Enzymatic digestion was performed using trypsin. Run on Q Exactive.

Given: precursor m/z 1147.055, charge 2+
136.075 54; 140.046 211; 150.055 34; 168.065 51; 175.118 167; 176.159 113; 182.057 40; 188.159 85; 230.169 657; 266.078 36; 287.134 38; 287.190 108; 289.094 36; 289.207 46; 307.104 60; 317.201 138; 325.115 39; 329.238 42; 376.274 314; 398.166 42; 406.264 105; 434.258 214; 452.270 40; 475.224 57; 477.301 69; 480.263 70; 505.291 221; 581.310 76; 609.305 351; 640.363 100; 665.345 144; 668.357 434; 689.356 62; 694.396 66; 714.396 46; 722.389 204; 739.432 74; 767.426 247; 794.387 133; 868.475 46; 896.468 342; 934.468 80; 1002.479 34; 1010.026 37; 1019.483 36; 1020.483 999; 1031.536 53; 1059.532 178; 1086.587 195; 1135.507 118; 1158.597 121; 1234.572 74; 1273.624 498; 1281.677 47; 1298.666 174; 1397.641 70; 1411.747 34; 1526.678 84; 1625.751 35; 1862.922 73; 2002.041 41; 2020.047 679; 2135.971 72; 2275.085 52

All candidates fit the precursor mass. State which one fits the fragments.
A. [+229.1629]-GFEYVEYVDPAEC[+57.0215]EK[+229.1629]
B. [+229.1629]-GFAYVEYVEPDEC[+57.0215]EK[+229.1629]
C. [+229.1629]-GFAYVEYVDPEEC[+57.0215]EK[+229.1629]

C: [+229.1629]-GFAYVEYVDPEEC[+57.0215]EK[+229.1629]. Matches (b and y ions) = 5 for A, 16 for B and 18 for C.

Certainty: 99%
Marked peaks:
| m/z | ion |
|---|---|
| 376.274 | y(1)+ |
| 665.345 | y(3)+ |
| 794.387 | y(4)+ |
| 1020.483 | y(6)+ |
| 1135.507 | y(7)+ |
| 1234.572 | y(8)+ |
| 1397.641 | y(9)+ |
| 1526.678 | y(10)+ |
| 1625.751 | y(11)+ |
| 287.190 | b(1)+ |
| 434.258 | b(2)+ |
| 505.291 | b(3)+ |
| 668.357 | b(4)+ |
| 767.426 | b(5)+ |
| 896.468 | b(6)+ |
| 1059.532 | b(7)+ |
| 1158.597 | b(8)+ |
| 1273.624 | b(9)+ |
| 1002.479 | y(6)-H2O+ |
| 406.264 | a(2)+ |
| 477.301 | a(3)+ |
| 640.363 | a(4)+ |
| 739.432 | a(5)+ |
| 868.475 | a(6)+ |
| 1031.536 | a(7)+ |
| 136.075 | imm. Y |
| 230.169 | whole tag |